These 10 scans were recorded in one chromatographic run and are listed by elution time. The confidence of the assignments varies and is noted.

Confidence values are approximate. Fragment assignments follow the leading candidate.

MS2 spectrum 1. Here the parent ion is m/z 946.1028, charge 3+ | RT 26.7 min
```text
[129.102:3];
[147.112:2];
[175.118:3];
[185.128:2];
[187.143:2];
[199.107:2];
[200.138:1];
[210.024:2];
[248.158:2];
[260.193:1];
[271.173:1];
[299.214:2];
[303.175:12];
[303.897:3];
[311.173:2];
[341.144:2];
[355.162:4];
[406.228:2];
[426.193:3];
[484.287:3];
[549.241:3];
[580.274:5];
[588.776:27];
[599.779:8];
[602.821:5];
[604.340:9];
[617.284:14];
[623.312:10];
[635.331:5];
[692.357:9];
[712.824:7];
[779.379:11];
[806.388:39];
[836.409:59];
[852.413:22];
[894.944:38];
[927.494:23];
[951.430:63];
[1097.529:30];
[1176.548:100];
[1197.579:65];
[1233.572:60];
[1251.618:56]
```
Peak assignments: 147.112 y1 | 248.158 y2 | 406.228 y4 | 635.331 y7 | 692.357 y8 | 779.379 y9 | 836.409 y10 | 951.430 y11 | 1176.548 y14 | 588.776 y14^2+ | 1233.572 y15 | 617.284 y15^2+ | 200.138 b2 | 623.312 b5 | 129.102 y1-H2O | 311.173 b3-H2O | 341.144 internal-PGAD
Top candidate: AKEFFPSFGSSSSAATGPGADGSGASASATK at M+1, 90%
Elemental formula: C121H183N33O46
Intensity explained: 52%

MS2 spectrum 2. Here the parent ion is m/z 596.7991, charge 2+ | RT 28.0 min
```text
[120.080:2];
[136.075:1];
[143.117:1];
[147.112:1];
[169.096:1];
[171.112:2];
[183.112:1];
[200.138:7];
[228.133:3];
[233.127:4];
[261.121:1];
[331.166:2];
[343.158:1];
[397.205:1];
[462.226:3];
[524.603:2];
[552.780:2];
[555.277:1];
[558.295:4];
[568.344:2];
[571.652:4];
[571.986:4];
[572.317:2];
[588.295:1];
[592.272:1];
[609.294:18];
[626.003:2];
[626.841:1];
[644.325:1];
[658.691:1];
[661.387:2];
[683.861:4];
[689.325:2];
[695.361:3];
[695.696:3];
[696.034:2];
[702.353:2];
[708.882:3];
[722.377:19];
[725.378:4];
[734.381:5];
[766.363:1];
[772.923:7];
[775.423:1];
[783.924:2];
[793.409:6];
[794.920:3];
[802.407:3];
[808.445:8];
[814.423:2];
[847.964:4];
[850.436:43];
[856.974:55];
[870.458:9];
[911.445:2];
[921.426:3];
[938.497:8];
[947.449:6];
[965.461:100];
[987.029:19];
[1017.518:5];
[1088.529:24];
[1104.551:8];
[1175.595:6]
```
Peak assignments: 462.226 y4 | 609.294 y5 | 722.377 y6 | 793.409 y7 | 850.436 y8 | 965.461 y9 | 228.133 b2 | 343.158 b3 | 592.272 y5-NH3 | 947.449 y9-H2O | 200.138 a2 | 120.080 imm F
Top candidate: NLN[+0.9840]GAIFSAER, 99%
Elemental formula: C51H81N15O18
Error: -4.0 ppm
Intensity explained: 46%

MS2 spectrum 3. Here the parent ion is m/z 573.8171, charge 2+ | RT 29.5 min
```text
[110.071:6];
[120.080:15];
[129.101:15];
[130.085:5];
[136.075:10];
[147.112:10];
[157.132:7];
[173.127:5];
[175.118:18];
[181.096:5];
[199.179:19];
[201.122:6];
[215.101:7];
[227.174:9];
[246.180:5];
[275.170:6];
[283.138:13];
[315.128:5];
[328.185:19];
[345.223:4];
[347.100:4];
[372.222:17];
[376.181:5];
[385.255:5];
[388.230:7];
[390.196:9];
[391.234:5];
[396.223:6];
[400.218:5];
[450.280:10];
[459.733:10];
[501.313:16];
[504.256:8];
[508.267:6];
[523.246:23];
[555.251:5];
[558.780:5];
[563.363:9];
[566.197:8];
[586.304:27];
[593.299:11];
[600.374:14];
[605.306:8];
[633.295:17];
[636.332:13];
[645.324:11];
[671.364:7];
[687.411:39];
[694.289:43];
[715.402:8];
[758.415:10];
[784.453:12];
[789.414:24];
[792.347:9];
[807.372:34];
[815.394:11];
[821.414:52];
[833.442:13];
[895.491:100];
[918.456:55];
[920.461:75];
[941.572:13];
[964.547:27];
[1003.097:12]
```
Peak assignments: 147.112 y1 | 376.181 y3 | 523.246 y4 | 636.332 y5 | 821.414 y7 | 918.456 y8 | 459.733 y8^2+ | 227.174 b2 | 129.101 y1-H2O | 130.085 y1-NH3 | 199.179 a2 | 283.138 internal-PGQ | 396.223 internal-IPGQ | 120.080 imm F
Top candidate: LIPGQIFNDK at M+2, 99%
Elemental formula: C53H85N13O15
Intensity explained: 25%

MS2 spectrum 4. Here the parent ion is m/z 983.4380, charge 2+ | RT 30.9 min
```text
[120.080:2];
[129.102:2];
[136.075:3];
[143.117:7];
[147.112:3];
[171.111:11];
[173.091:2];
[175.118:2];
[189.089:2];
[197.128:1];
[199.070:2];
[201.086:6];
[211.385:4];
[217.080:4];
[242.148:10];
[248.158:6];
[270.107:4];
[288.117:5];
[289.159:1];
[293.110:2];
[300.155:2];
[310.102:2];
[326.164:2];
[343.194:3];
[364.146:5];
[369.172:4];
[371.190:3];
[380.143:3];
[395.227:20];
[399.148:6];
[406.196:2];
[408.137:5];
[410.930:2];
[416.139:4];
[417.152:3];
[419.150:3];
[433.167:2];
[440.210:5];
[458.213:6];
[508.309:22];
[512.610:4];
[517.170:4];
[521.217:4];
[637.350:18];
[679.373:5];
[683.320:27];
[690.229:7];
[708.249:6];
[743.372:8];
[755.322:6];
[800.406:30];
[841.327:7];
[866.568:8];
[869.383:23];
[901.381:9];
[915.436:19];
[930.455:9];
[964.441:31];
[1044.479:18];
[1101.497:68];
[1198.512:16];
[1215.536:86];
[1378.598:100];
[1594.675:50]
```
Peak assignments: 147.112 y1 | 248.158 y2 | 395.227 y3 | 508.309 y4 | 637.350 y5 | 800.406 y6 | 915.436 y7 | 1044.479 y8 | 1101.497 y9 | 1215.536 y10 | 1378.598 y11 | 1594.675 y13 | 171.111 b2 | 242.148 b3 | 371.190 b4 | 129.102 y1-H2O | 1198.512 y10-NH3 | 440.210 b5-H2O | 143.117 a2 | 343.194 a4 | 173.091 internal-AE-CO | 199.070 internal-ES-H2O | 201.086 internal-AE | 217.080 internal-ES | 270.107 internal-AES-H2O | 288.117 internal-AES | 293.110 internal-EY | 300.155 internal-VAE | 380.143 internal-SEY | 406.196 internal-YEL | 408.137 internal-EDY | 416.139 internal-NGED | 521.217 internal-DYEL | 120.080 imm F | 136.075 imm Y
Top candidate: AVAESEYNGEDYELFTK at M+1, 99%
Elemental formula: C87H125N19O33
Intensity explained: 73%

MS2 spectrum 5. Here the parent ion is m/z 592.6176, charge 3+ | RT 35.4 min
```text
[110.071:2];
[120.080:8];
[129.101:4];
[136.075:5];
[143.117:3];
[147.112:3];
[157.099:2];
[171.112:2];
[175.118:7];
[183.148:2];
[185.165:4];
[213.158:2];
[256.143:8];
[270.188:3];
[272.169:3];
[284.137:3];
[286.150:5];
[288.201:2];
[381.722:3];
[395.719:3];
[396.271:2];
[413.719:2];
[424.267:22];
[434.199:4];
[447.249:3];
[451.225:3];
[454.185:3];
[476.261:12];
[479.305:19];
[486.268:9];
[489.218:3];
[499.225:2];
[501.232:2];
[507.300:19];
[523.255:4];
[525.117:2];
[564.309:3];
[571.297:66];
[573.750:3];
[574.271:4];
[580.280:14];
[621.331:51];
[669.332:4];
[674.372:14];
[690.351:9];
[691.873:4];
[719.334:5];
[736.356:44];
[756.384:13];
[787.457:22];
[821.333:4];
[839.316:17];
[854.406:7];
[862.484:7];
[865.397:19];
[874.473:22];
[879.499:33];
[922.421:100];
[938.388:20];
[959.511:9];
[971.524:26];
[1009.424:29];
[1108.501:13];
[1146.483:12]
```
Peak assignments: 175.118 y1 | 451.225 y3 | 564.309 y4 | 621.331 y5 | 736.356 y6 | 865.397 y7 | 922.421 y8 | 1108.501 y9 | 270.188 b2 | 424.267 b4 | 571.297 b5 | 286.150 b5^2+ | 434.199 y3-NH3 | 719.334 y6-NH3 | 507.300 b5-CH4SO | 396.271 a4 | 143.117 internal-GL-CO | 171.112 internal-GL | 256.143 internal-PW-CO | 284.137 internal-PW | 120.080 imm F
Top candidate: RLPGM[+15.9949]PWGEN[+0.9840]GLFER, 95%; alternatively RLP[+15.9949]GMPWGEN[+0.9840]GLFER, 5%
Positional isomers that this scan does not fully resolve.
Elemental formula: C79H118N22O23S
Error: -8.5 ppm
Intensity explained: 51%

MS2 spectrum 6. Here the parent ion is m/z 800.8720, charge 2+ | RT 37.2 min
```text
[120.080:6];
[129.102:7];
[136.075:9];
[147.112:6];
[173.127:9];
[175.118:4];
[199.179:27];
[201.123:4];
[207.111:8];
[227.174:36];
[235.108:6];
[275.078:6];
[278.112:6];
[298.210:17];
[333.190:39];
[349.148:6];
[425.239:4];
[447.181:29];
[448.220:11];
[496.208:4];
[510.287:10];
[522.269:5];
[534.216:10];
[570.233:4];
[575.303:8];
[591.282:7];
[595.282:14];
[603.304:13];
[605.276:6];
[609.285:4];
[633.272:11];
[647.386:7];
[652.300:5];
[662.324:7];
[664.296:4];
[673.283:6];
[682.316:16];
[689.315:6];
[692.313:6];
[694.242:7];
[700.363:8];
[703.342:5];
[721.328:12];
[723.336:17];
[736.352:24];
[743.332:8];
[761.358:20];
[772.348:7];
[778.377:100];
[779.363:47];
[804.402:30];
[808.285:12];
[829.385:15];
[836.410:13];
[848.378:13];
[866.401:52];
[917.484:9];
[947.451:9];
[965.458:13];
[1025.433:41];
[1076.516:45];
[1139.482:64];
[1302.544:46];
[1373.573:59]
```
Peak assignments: 147.112 y1 | 333.190 y2 | 448.220 y3 | 595.282 y4 | 682.316 y5 | 779.363 y6 | 866.401 y7 | 227.174 b2 | 298.210 b3 | 129.102 y1-H2O | 761.358 y6-H2O | 848.378 y7-H2O | 199.179 a2 | 349.148 internal-AYN | 447.181 internal-PSFN[+0.9840] | 120.080 imm F | 136.075 imm Y
Top candidate: LLAYNC[+57.0215]SPSFN[+0.9840]WK, 70%; alternatively LLAYNC[+57.0215]SPSFNWK at M+1, 25%
The extra dalton could be deamidation or an isotope peak.

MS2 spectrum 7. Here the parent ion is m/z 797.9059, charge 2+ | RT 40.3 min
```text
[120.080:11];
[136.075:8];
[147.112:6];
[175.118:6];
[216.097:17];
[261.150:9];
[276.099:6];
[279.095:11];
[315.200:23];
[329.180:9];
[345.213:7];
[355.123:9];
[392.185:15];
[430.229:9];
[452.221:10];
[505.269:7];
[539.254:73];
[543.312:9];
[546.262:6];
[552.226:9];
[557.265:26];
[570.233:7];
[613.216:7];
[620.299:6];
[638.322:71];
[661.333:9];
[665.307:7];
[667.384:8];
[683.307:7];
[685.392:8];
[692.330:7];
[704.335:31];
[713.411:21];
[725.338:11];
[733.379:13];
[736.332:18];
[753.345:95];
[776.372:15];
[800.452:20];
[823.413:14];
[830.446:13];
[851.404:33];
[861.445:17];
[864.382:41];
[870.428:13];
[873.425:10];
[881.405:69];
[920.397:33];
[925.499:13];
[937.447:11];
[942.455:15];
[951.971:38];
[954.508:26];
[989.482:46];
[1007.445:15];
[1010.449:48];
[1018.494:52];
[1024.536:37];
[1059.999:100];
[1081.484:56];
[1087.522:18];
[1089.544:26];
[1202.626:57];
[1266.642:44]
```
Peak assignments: 147.112 y1 | 315.200 y3 | 430.229 y4 | 543.312 y5 | 713.411 y7 | 989.482 y9 | 279.095 b2 | 392.185 b3 | 505.269 b4 | 733.379 b6 | 937.447 b8 | 925.499 y9-CH4SO | 136.075 imm Y
Top candidate: YDILVEM[+15.9949]GIIDPAK at M+2, 90%
Elemental formula: C72H117N15O23S
Intensity explained: 13%

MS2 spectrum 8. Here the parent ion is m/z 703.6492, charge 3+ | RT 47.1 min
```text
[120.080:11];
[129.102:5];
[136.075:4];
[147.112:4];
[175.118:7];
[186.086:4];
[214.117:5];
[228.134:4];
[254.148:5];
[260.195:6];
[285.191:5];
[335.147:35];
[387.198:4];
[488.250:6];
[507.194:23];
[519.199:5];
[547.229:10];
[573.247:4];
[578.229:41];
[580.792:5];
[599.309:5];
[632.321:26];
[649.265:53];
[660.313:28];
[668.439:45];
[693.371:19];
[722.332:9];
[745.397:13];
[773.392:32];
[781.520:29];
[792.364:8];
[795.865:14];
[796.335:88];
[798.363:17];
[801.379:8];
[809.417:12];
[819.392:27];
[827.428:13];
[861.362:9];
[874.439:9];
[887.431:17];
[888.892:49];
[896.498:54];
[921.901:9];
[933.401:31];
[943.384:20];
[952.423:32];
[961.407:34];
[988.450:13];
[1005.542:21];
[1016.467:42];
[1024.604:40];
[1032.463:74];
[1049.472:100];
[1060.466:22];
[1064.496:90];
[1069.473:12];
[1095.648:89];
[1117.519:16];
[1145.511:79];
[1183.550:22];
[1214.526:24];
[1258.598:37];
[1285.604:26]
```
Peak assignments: no assignments
Top candidate: unknown

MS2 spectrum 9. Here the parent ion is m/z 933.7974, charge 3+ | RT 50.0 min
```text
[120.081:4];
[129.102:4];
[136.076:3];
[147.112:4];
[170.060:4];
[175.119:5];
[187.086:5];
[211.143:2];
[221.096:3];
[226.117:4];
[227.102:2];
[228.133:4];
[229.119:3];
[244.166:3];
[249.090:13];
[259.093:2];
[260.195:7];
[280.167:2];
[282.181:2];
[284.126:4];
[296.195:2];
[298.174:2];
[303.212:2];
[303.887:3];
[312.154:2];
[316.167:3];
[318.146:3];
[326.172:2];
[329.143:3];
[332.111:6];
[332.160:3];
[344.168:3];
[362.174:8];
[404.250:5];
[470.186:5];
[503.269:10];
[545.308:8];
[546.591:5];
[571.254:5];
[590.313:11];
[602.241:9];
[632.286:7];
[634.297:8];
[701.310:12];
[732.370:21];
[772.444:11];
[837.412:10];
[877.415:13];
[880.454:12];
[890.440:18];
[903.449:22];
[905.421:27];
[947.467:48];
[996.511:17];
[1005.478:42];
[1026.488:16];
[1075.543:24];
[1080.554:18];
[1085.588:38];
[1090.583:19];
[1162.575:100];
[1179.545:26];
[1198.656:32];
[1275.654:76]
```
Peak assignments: 147.112 y1 | 260.195 y2 | 590.313 y6 | 947.467 y9 | 1075.543 y10 | 1162.575 y11 | 1275.654 y12 | 890.440 y16^2+ | 249.090 b2 | 362.174 b3 | 129.102 y1-H2O | 298.174 b3-CH4SO | 344.168 b3-H2O | 221.096 a2 | 329.143 internal-DVN | 120.081 imm F
Top candidate: M[+15.9949]TLSEDVNLEEFVLSKDELSGADIK at M+1, 85%; alternatively M[+15.9949]TLSEDVN[+0.9840]LEEFVLSKDELSGADIK, 5%
The extra dalton could be deamidation or an isotope peak.
Elemental formula: C120H196N28O46S
Intensity explained: 41%

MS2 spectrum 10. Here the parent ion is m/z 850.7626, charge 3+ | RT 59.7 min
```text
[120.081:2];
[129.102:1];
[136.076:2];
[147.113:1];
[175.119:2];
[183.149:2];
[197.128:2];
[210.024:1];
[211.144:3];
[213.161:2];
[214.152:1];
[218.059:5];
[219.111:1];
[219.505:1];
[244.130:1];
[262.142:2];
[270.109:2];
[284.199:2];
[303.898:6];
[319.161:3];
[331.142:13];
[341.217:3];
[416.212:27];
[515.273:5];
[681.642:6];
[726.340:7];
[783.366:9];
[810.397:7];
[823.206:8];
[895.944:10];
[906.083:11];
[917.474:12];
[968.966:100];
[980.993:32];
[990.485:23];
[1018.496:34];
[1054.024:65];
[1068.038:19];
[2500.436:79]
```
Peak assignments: 147.113 y1 | 262.142 y2 | 319.161 y3 | 416.212 y4 | 515.273 y5 | 1054.024 y19^2+ | 218.059 b2 | 331.142 b3 | 968.966 b17^2+ | 1018.496 b18^2+ | 1068.038 b19^2+ | 129.102 y1-H2O | 244.130 y2-H2O | 183.149 internal-LP-CO | 197.128 internal-VP | 211.144 internal-LP | 213.161 internal-IV | 270.109 internal-PGD | 120.081 imm F
Top candidate: C[+57.0215]GLLFGLPIVLDTDREDVVPGDK, carrying a sodium ion in place of a proton (+21.982 Da) at an undetermined site, 40%

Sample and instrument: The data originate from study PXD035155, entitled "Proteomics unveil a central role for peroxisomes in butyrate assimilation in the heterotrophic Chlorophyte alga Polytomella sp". organism=Polytomella sp. SAG 198.80. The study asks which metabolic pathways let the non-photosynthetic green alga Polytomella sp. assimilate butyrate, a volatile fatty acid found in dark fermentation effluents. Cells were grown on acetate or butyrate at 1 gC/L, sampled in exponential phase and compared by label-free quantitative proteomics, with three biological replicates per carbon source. Conditions of this sample: strain: SAG 198.80; material: cells; medium: HAP medium with acetate (1 gC/L); time: exponential growth phase. Enzymatic digestion was performed using trypsin. Spectra from Q Exactive HF.